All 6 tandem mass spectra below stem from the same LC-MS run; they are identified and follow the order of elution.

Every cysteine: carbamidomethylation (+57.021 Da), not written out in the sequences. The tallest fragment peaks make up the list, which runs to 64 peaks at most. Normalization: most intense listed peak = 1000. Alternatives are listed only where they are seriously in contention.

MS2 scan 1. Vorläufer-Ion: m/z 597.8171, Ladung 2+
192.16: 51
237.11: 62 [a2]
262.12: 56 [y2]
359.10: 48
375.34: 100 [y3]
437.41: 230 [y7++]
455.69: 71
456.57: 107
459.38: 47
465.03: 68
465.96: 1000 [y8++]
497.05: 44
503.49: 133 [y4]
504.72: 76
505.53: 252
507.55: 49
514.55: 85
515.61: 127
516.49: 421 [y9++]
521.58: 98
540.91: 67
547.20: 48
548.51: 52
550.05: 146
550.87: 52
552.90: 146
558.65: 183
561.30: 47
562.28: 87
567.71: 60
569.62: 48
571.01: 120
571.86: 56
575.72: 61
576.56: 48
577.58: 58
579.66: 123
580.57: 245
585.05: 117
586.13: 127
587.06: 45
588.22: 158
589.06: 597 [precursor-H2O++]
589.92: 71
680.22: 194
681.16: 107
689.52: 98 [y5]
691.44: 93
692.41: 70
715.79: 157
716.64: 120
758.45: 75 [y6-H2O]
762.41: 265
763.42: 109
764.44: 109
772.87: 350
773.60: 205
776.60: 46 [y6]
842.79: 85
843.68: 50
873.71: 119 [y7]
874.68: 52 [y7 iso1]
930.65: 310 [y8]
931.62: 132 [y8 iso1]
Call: YTGPSWKLSR
Reliability: 0.99

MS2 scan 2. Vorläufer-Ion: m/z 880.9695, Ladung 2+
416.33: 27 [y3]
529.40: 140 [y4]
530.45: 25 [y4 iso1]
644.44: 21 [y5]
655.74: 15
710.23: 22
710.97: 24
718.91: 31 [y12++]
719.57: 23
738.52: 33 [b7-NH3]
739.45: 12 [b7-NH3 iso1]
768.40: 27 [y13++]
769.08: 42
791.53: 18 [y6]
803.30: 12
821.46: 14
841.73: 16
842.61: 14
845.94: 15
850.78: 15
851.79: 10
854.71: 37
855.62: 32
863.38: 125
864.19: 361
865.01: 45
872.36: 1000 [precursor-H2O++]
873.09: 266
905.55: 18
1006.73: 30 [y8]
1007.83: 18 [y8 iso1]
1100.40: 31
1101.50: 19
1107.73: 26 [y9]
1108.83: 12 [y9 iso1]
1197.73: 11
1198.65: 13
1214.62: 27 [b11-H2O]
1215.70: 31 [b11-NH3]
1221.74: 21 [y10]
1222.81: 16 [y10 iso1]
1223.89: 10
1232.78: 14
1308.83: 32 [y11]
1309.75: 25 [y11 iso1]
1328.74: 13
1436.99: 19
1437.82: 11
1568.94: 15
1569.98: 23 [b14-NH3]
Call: QPVQSNTTNFDILKR
Reliability: 0.99

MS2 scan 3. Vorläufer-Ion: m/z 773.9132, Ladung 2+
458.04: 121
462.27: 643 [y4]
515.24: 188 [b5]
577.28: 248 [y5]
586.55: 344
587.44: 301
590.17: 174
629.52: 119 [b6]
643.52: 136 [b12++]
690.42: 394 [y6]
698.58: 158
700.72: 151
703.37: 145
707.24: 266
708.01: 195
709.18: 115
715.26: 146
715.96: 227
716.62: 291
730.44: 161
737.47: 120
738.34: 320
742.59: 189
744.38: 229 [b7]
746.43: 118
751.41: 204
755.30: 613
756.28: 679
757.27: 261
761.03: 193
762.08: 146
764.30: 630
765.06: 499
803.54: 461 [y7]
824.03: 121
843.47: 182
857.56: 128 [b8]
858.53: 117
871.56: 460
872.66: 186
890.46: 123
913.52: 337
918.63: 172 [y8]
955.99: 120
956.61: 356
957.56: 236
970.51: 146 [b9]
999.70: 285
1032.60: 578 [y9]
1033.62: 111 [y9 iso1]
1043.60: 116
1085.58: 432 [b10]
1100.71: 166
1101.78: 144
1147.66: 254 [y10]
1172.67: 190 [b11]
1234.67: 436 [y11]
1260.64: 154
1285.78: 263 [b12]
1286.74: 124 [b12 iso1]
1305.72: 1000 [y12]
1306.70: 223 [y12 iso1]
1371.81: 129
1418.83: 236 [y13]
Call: KIASDNDILDSISR
Reliability: 0.99

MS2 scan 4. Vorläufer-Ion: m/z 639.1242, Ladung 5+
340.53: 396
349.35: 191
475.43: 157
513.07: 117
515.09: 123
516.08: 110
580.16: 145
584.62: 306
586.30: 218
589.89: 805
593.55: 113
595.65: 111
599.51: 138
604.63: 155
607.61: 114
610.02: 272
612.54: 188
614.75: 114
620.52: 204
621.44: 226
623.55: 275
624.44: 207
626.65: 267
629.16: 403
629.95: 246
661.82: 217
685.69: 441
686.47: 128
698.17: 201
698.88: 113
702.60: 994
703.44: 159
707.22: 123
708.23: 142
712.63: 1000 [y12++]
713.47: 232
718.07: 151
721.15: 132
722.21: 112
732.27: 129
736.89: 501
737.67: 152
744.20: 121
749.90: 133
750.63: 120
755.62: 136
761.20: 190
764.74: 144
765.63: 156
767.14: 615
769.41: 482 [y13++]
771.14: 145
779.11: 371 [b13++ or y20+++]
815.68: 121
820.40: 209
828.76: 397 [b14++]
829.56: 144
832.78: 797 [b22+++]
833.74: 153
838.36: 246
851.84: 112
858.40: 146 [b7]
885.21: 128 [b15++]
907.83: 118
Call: TFHPDMEIKVEDNVLTVARPSDQKEHR
Reliability: 0.90

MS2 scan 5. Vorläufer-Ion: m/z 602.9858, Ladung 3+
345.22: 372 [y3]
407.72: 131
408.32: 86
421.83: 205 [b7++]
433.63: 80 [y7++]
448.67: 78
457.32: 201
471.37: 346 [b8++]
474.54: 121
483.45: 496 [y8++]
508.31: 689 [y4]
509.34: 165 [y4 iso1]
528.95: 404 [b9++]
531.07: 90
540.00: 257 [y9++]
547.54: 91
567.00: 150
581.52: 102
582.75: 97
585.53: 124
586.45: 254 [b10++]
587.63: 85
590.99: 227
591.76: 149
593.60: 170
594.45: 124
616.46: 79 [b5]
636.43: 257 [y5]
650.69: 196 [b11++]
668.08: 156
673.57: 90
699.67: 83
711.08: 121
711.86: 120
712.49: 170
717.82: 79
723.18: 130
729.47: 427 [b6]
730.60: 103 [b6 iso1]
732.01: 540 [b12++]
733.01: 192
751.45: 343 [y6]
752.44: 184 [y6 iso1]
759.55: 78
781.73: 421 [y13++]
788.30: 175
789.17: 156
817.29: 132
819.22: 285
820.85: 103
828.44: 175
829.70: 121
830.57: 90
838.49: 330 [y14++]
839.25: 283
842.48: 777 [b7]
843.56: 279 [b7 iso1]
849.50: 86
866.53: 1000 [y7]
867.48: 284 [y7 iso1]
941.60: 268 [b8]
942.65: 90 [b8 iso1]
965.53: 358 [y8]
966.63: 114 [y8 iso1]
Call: MNEKILIVDDQYGIR
Reliability: 0.99

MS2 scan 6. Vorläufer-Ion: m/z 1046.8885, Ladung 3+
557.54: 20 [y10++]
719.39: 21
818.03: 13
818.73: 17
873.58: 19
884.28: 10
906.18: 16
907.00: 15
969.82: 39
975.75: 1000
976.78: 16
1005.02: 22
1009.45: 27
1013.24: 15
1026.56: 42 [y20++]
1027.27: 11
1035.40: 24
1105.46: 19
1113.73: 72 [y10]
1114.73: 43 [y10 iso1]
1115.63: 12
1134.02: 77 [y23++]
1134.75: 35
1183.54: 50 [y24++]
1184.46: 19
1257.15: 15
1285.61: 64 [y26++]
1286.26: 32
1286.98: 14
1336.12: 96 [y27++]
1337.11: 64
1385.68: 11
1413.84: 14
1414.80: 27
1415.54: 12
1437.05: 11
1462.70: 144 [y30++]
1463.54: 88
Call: NTPGVTGFVGSAGSGSKPTPLLPGEAETILKR
Reliability: 0.90

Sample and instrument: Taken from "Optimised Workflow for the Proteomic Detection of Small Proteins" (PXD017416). The biological material was derived from Bacillus subtilis subsp. subtilis str. 168. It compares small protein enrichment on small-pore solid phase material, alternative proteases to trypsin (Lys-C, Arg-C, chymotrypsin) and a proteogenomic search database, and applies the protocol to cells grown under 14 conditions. Recorded for this sample: strain: 168 trp+; material: cells (intracellular proteins); extract: Arg-C digest; method: LTQ Orbitrap Elite, CID. For digestion, trypsin was used. How were the ions fragmented? By CID. MS2 resolution: low (0.5 m/z tolerance).